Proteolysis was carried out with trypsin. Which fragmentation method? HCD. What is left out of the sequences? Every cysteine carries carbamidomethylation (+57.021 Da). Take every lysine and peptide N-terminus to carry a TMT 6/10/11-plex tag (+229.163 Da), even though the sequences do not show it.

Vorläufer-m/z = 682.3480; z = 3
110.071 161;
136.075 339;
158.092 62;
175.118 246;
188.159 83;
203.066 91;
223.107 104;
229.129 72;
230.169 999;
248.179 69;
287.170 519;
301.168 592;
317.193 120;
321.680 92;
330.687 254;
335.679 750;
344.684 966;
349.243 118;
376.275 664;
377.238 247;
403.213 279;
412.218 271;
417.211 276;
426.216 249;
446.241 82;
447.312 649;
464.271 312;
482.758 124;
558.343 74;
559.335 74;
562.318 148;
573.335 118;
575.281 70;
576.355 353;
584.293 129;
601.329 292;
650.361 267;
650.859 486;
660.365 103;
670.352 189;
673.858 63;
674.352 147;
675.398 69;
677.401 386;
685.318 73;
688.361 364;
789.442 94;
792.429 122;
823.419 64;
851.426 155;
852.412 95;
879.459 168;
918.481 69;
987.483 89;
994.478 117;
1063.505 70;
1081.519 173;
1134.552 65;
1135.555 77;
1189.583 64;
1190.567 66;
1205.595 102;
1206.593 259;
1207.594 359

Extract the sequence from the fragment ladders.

The precursor sits at m/z 682.3480 with charge 3+, so the neutral mass is 2044.022 Da.

Beginning at water plus a proton (19.018), read the y ions from the C-terminus:
y1 376.275: +357.257 = K(+229.16)
y2 447.312: +71.037 = A
y3 576.355: +129.043 = E
y4 677.401: +101.046 = T
y5 792.429: +115.028 = D
y6 879.459: +87.030 = S
y7 994.478: +115.019 = D
y8 1081.519: +87.041 = S
Taking the last y ion from MH+ leaves 963.51 = an unassigned stretch

From the N-terminus, the b series, with one proton (1.007) as its origin:
b1 377.238: +376.231 = F with the terminal +229.16
b2 464.271: +87.033 = S
b3 601.329: +137.058 = H
b4 688.361: +87.032 = S
b5 851.426: +163.065 = Y

Between the cleavages of b 851.426 and y 1081.519, by the precursor mass: 113.09 = L/I

Peptide matched to the spectrum: FSHSYLSDSDTEAK, computed mass 2044.015 Da. The mass differences alone cannot distinguish L from I.

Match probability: 99%
Matched peaks: y1 (376.275); y2 (447.312); y3 (576.355); y4 (677.401); y5 (792.429); y6 (879.459); y7 (994.478); y8 (1081.519); b1 (377.238); b2 (464.271); b3 (601.329); b3++ (301.168); b4 (688.361); b4++ (344.684); b5 (851.426); b5++ (426.216); b6++ (482.758); y3-H2O (558.343); y8-H2O (1063.505); b4-H2O (670.352); b4-H2O++ (335.679); b5-H2O++ (417.211); a1 (349.243); a3 (573.335); a4 (660.365); int. SD (203.066); Imm-H (110.071); Imm-Y (136.075); tag ion (230.169)